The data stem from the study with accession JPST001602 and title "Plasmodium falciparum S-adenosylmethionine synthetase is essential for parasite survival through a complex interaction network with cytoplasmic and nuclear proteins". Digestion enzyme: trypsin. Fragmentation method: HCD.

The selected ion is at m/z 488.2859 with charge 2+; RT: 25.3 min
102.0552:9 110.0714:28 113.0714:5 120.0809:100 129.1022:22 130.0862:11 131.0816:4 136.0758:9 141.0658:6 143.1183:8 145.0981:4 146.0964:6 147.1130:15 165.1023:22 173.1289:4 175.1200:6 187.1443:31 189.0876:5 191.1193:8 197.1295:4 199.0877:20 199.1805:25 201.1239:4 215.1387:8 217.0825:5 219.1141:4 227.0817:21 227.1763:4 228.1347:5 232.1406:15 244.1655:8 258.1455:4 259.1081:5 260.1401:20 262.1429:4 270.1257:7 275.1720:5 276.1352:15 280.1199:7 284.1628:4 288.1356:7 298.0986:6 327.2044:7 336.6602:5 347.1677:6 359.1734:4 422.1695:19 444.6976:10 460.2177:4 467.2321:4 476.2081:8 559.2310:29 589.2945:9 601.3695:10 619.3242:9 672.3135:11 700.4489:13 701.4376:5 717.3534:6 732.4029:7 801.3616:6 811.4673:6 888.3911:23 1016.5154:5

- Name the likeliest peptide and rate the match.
  FQVLNVQK, fairly high

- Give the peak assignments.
  120.0809 -> immonium F | 129.1022 -> y1-H2O | 130.0862 -> y1-NH3 | 147.1130 -> y1 | 258.1455 -> y2-NH3 | 259.1081 -> b2-NH3 | 275.1720 -> y2 | 276.1352 -> b2 | 327.2044 -> internal VLN | 601.3695 -> y5 | 811.4673 -> y7-NH3

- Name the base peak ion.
  The ion observed at m/z 120.0809 is immonium F. It represents the immonium ion of phenylalanine.

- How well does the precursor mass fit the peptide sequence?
  Computed m/z 488.2847, giving +2.4 ppm error.

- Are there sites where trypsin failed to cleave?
  Zero missed sites.

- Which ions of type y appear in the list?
  y1, y2 and y5.